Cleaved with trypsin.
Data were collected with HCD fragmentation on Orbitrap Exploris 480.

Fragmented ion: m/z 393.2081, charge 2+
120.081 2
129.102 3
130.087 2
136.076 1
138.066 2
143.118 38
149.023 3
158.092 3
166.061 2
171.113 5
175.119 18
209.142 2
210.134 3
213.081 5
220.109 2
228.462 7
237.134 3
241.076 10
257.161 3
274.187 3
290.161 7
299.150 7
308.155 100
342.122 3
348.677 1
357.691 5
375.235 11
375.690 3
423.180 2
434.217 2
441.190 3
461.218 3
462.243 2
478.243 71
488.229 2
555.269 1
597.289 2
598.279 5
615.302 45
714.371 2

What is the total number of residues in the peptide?
Number of residues: 7.

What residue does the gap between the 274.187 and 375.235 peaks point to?
The two peaks differ by 101.048; this matches threonine (T), residue mass 101.048.

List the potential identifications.
AVHCTVR
Confidence: 99%

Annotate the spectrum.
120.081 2 unassigned
129.102 3 unassigned
130.087 2 unassigned
136.076 1 unassigned
138.066 2 unassigned
143.118 38 a2+
149.023 3 unassigned
158.092 3 y1-NH3+
166.061 2 unassigned
171.113 5 b2+
175.119 18 y1+
209.142 2 unassigned
210.134 3 unassigned
213.081 5 int(HC-CO)
220.109 2 unassigned
228.462 7 unassigned
237.134 3 int(VH)
241.076 10 int(HC)
257.161 3 y2-NH3+
274.187 3 y2+
290.161 7 b3-H2O+
299.150 7 y5-H2O++
308.155 100 y5++
342.122 3 int(HCT)
348.677 1 unassigned
357.691 5 y6++
375.235 11 y3+
375.690 3 unassigned
423.180 2 unassigned
434.217 2 unassigned
441.190 3 int(VHCT)
461.218 3 y4-NH3+
462.243 2 unassigned
478.243 71 y4+
488.229 2 unassigned
555.269 1 unassigned
597.289 2 y5-H2O+
598.279 5 y5-NH3+
615.302 45 y5+
714.371 2 y6+

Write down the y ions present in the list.
y1, y2, y3, y4, y5 and y6.

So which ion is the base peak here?
Ion y5++ is the peak at m/z 308.155: the last 5 residues (HCTVR), charge 2+.